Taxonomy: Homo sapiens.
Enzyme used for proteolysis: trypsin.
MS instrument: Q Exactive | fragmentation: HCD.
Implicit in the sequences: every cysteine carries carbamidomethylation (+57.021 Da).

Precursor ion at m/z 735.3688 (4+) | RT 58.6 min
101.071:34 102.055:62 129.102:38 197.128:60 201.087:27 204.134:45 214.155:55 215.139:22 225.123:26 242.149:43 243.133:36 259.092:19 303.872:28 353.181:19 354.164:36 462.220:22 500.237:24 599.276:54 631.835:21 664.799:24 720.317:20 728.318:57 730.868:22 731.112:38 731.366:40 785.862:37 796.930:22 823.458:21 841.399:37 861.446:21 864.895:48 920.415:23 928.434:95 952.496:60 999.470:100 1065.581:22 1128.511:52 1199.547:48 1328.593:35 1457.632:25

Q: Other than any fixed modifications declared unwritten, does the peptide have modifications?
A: Modifications to report: none.

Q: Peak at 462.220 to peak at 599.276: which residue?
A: Gap: 137.056 | Match: histidine (H) | Residue mass: 137.059

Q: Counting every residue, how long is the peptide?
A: It has 26 residues.

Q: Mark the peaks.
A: y2 204.134 | y4 462.220 | y5 599.276 | y6 728.318 | y7 841.399 | y8 928.434 | y9 999.470 | y9++ 500.237 | y10 1128.511 | y11 1199.547 | y12 1328.593 | y12++ 664.799 | y13 1457.632 | y14++ 785.862 | y16++ 864.895 | b2 242.149 | y1-H2O 129.102 | y13-H2O++ 720.317 | y17-NH3++ 920.415 | b2-NH3 225.123 | b3-H2O 353.181 | b3-NH3 354.164 | b7-NH3 823.458 | b8-NH3 952.496 | b9-NH3 1065.581 | b14-H2O++ 796.930 | b15-H2O++ 861.446 | a1 101.071 | a2 214.155 | p-H2O++++ 730.868 | p-NH3++++ 731.112 | EA internal 201.087 | LE-CO internal 215.139 | LE internal 243.133 | EE internal 259.092 | E immonium 102.055 | p-NH3++++ isotope 731.366

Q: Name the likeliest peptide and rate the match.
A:
* QLEVEKLELQSALEEAEASLEHEEGK	0.99